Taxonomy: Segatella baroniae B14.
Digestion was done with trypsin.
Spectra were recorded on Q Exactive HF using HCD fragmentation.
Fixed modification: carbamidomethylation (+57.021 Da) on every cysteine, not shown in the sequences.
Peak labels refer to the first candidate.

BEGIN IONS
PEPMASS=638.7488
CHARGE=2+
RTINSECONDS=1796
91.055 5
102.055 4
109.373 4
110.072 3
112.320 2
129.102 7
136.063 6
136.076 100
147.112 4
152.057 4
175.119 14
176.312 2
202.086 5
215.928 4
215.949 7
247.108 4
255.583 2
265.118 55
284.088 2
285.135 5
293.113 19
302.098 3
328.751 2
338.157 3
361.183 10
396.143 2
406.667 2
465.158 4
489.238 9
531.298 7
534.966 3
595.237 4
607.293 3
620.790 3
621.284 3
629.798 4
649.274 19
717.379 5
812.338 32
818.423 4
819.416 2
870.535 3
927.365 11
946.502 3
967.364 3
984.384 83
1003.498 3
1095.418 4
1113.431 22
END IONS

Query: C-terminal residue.
R, arginine.

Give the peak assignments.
{"102.06": "imm. E", "136.08": "imm. Y", "175.12": "y1", "265.12": "a2", "284.09": "int EGD-H2O", "293.11": "b2", "302.10": "int EGD", "361.18": "y3", "406.67": "y6^2", "465.16": "b4", "489.24": "y4", "649.27": "y5", "812.34": "y6", "927.37": "y7", "967.36": "y8-NH3", "984.38": "y8", "1095.42": "y9-H2O", "1113.43": "y9"}

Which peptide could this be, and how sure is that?
YEGDYCQGER - 99%